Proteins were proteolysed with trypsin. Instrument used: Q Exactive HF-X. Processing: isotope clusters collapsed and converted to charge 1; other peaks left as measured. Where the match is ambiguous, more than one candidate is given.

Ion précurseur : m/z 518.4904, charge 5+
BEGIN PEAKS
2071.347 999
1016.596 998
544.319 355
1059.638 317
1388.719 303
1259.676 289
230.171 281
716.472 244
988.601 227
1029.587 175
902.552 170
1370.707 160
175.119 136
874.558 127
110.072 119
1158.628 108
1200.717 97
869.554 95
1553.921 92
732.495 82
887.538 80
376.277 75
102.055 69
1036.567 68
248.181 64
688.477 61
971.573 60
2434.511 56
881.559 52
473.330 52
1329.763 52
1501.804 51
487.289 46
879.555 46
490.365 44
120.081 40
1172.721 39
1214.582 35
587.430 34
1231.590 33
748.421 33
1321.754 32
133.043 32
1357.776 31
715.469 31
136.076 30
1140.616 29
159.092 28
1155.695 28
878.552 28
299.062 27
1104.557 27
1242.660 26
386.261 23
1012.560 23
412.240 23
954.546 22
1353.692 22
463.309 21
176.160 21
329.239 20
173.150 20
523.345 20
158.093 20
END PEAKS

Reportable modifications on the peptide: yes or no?
Yes, report a TMT 6/10/11-plex tag on the N-terminus, a TMT 6/10/11-plex tag on K1, carbamidomethylation on C10 and a TMT 6/10/11-plex tag on K14.

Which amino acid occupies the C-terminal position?
R = arginine.

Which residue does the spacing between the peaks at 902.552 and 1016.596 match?
The interval measures 114.044 and matches asparagine (N), residue mass 114.043.

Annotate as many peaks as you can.
102.06 -> E immonium | 110.07 -> H immonium | 133.04 -> C(cam) immonium | 158.09 -> y1-17 | 159.09 -> W immonium | 175.12 -> y1 | 230.17 -> whole tag | 544.32 -> b5^2 | 587.43 -> b1 | 688.48 -> a2 | 715.47 -> y4-17 | 716.47 -> b2 | 732.50 -> y4 | 869.55 -> y5 | 874.56 -> a3 | 902.55 -> b3 | 988.60 -> a4 | 1012.56 -> y6-17 | 1016.60 -> b4 | 1029.59 -> y6 | 1140.62 -> y7-18 | 1158.63 -> y7 | 1172.72 -> a6 | 1200.72 -> b6 | 1242.66 -> y8-17 | 1259.68 -> y8 | 1329.76 -> b7 | 1370.71 -> y9-18 | 1388.72 -> y9 | 1501.80 -> y10

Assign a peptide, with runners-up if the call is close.
[TMT6plex]-K[TMT6plex]EWNALETEC[Carbamidomethyl]HSLK[TMT6plex]R
Confidence: 99%